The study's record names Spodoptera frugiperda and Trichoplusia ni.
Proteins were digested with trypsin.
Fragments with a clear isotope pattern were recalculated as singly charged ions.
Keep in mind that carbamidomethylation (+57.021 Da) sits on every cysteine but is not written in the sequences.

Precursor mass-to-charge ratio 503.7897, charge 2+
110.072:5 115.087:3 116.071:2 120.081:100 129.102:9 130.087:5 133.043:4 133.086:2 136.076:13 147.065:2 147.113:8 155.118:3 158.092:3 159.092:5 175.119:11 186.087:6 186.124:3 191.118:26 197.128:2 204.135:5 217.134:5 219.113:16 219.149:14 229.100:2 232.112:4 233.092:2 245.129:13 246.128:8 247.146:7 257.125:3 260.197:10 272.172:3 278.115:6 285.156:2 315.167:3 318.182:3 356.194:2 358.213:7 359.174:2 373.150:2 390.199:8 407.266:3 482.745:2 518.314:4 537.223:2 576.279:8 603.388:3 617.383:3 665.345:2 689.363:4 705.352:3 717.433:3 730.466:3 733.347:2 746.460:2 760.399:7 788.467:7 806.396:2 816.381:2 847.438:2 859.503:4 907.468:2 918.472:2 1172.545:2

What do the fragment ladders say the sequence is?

Converting the precursor at m/z 503.7897 (2+) to neutral mass gives 1005.565 Da.

y ions, from the C-terminus, starting at water plus a proton (19.018):
y1 147.113: +128.095 = K
y2 260.197: +113.084 = L/I
y3 407.266: +147.069 = F
y5 603.388: +196.122 = possibly P + V
y6 717.433: +114.045 = N
y7 788.467: +71.034 = A
y8 859.503: +71.036 = A
Going from the last y ion to the whole peptide (MH+): 147.07 = F

From these steps alone: FAAN[gap 196.122]FLK. Each L may be isoleucine.

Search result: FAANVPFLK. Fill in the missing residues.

VP weighs 196.121, for the gap of 196.122.
Calculated mass 1005.565 Da; observed 1005.565 Da.

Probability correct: 0.99
Fragment matches: immonium F 120.08, a2 191.12, b2 219.11, internal PF 245.13, y2 260.20, y1-H2O 129.10, y1 147.11, y7 788.47, internal PFL 358.21, internal AN 186.09, internal PF-CO 217.13, y1-NH3 130.09, y8 859.50, internal AN-CO 158.09, y6 717.43, y5 603.39, internal AAN 257.13, y3 407.27, internal ANV 285.16, internal VP 197.13, internal AANV 356.19